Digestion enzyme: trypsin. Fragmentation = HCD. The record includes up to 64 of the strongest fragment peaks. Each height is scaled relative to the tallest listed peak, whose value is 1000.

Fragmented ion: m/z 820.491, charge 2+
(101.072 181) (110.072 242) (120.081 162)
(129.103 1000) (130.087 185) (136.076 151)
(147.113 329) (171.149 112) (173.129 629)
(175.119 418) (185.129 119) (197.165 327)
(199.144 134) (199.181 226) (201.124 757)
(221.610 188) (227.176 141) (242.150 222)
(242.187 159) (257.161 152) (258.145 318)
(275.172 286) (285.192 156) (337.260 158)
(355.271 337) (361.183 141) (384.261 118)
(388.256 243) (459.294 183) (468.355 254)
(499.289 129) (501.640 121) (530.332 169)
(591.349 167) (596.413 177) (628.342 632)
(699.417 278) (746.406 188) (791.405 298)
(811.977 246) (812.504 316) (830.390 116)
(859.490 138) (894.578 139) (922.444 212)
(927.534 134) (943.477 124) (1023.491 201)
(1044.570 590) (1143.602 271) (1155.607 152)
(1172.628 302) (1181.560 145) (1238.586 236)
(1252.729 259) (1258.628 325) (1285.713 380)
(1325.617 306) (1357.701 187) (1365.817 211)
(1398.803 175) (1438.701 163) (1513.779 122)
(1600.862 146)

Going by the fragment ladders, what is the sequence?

Precursor m/z = 820.491, charge = 2+, neutral mass = 1638.967 Da.

y series (read from the C-terminus; start 19.018, water plus a proton):
y1 147.113: +128.095 = K
y2 275.172: +128.059 = Q
y3 388.256: +113.084 = L/I
y4 459.294: +71.038 = A
y5 530.332: +71.038 = A
y7 746.406: +216.074 = possibly D + T, or E + S
y8 859.490: +113.084 = L/I
y10 1044.570: +185.080 = possibly A + N, or G + Q
y11 1172.628: +128.058 = Q
y12 1285.713: +113.085 = L/I
y13 1398.803: +113.090 = L/I
Last y ion to MH+: 241.17 = possibly K + L/I

b-ion series, N-terminus onward, starting at 1.007 (a proton):
b2 242.187: +241.180 = possibly K + L/I
b3 355.271: +113.084 = L/I
b4 468.355: +113.084 = L/I
b5 596.413: +128.058 = Q
b 894.578: +298.165 = a gap (residues unknown)
b 1252.729: +358.151 = a gap (residues unknown)
b 1365.817: +113.088 = L/I
From the last b ion to the whole peptide (MH+, less water): 256.15 = possibly K + Q

That gives [gap 241.180]LLQ[gap 185.080]L[gap 216.074]AALQK; these steps do not settle the rest. I and L are not distinguished.

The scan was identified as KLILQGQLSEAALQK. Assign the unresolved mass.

241.180 = KL (calculated 241.179)
185.080 = GQ (calculated 185.080)
216.074 = SE (calculated 216.075)
Total: 1638.967 Da calculated, 1638.967 Da from the precursor.

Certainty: 99%
Fragment matches: 147.113 [y1], 275.172 [y2], 388.256 [y3], 459.294 [y4], 530.332 [y5], 746.406 [y7], 859.490 [y8], 1044.570 [y10], 1172.628 [y11], 1285.713 [y12], 1398.803 [y13], 242.187 [b2], 355.271 [b3], 468.355 [b4], 596.413 [b5], 894.578 [b8], 591.349 [b11²⁺], 1252.729 [b12], 1365.817 [b13], 129.103 [y1-H2O], 130.087 [y1-NH3], 257.161 [y2-H2O], 258.145 [y2-NH3], 1155.607 [y11-NH3], 337.260 [b3-H2O], 811.977 [precursor-NH3²⁺], 101.072 [immonium Q]